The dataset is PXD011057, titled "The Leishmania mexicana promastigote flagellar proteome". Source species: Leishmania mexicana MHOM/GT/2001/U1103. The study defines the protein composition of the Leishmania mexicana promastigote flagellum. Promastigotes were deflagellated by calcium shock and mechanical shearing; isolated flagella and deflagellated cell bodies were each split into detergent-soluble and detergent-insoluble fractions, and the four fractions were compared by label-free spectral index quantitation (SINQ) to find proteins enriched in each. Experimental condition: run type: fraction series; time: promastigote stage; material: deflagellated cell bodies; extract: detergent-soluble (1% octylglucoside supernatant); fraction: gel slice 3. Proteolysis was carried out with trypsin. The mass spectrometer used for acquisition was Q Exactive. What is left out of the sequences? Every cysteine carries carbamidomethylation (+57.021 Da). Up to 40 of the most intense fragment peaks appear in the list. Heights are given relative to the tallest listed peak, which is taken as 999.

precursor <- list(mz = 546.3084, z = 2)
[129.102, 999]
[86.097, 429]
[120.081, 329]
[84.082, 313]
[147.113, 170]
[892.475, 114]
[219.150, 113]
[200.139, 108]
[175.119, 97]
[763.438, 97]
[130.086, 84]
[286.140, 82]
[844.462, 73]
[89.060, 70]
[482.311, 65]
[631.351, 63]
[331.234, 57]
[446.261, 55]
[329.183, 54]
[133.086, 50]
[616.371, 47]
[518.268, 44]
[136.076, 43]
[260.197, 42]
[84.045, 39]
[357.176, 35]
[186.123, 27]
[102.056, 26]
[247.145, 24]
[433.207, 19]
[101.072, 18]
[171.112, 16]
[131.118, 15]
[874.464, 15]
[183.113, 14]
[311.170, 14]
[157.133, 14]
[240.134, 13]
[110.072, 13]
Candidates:
#1 AKEFGIDALK (confidence 99%)
Theoretical neutral mass: 1090.6023 Da
Error: -0.0 ppm
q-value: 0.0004
Order not shown by the fragments: A1-K2, G5-I6
Peak labels: 129.102: y1-H2O, 86.097: imm(L/I), 120.081: imm(F), 84.082: imm(K-NH3), 147.113: y1, 892.475: y8, 200.139: b2, 763.438: y7, 130.086: y1-NH3, 286.140: internal GID, 331.234: y3, 446.261: y4, 329.183: b3, 616.371: y6, 260.197: y2, 84.045: imm(E-H2O), 357.176: internal GIDA, 102.056: imm(E), 433.207: internal FGID, 171.112: internal GI, 874.464: y8-H2O, 183.113: b2-NH3, 311.170: b3-H2O